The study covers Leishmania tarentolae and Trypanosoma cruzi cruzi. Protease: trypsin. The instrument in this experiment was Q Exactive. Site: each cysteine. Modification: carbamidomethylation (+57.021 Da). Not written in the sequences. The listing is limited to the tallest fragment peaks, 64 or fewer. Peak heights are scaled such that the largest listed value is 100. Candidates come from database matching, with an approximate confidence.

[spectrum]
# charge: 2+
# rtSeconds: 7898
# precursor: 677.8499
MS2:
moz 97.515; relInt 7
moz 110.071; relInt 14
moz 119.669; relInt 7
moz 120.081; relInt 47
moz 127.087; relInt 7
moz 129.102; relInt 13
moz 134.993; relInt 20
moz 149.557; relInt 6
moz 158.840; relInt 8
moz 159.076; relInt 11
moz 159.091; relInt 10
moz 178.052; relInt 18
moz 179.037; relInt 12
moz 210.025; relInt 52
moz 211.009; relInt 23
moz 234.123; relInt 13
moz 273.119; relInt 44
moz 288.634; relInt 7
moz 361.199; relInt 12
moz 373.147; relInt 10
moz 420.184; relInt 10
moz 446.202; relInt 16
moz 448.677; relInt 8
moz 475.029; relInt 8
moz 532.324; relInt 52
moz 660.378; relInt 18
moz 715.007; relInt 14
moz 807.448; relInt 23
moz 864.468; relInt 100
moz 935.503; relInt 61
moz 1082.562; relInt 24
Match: TGNFAGFQPLRF - 99%
Modifications: none
Elemental formula: C64H91N17O16
Mass error: +1.7 ppm
Bond coverage: 7 of 11
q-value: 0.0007
Measured neutral mass: 1353.685 Da
Order not shown by the fragments: T1-G2, P9-F12
Assignments: 864.468 = y7; 935.503 = y8; 532.324 = y4; 120.081 = imm(F); 273.119 = b3; 1082.562 = y9; 807.448 = y6; 660.378 = y5; 159.076 = b2; 420.184 = b4